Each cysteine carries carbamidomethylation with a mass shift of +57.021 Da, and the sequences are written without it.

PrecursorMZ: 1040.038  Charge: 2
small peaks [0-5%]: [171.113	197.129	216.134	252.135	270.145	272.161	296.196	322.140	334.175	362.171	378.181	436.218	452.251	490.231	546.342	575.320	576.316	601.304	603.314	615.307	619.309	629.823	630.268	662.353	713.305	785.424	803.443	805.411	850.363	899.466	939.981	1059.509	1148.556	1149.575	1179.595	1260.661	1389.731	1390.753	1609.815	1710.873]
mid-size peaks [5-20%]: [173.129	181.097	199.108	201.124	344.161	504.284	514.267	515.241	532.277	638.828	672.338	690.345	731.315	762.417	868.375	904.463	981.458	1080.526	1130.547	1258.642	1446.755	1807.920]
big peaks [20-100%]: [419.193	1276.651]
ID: SLAPTYGIPVVLHTDHCAK
Reliability: confident, 99%
Next best: nothing close
Chemical formula: C93H147N25O27S; Theoretical neutral mass: 2078.0619 Da; Share of listed intensity explained: 82%; From protein: Fructose-bisphosphate aldolase (FUG_LOCUS55383, A0A2H3FZY5); Location: 96-114; Neutral mass: 2078.061 Da; Order taken from the database: S1-L2, C17-K19
Fragment matches:
| m/z | ion |
|---|---|
| 378.181 | y(3) |
| 515.241 | y(4) |
| 630.268 | y(5) |
| 731.315 | y(6) |
| 868.375 | y(7) |
| 981.458 | y(8) |
| 1080.526 | y(9) |
| 1179.595 | y(10) |
| 1276.651 | y(11) |
| 638.828 | y(11)(2+) |
| 1389.731 | y(12) |
| 1446.755 | y(13) |
| 1609.815 | y(14) |
| 805.411 | y(14)(2+) |
| 1710.873 | y(15) |
| 1807.920 | y(16) |
| 904.463 | y(16)(2+) |
| 939.981 | y(17)(2+) |
| 201.124 | b(2) |
| 272.161 | b(3) |
| 690.345 | b(7) |
| 713.305 | y(6)-H2O |
| 850.363 | y(7)-H2O |
| 1258.642 | y(11)-H2O |
| 629.823 | y(11)-H2O(2+) |
| 452.251 | b(5)-H2O |
| 672.338 | b(7)-H2O |
| 785.424 | b(8)-H2O |
| 173.129 | a(2) |
| 662.353 | a(7) |
| 171.113 | internal-GI |
| 181.097 | internal-PT-H2O |
| 197.129 | internal-PV |
| 199.108 | internal-PT |
| 252.135 | internal-APT-H2O |
| 270.145 | internal-APT |
| 296.196 | internal-PVV |
| 322.140 | internal-TYG |
| 334.175 | internal-YGI |
| 344.161 | internal-PTY-H2O |
| 362.171 | internal-PTY |
| 419.193 | internal-PTYG |
| 532.277 | internal-PTYGI |
| 546.342 | internal-PVVLH |

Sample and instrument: organism=Fusarium graminearum. Sample conditions: extract: stress granule-enriched fraction. Digestion: trypsin. Tandem mass spectra were obtained on Q Exactive.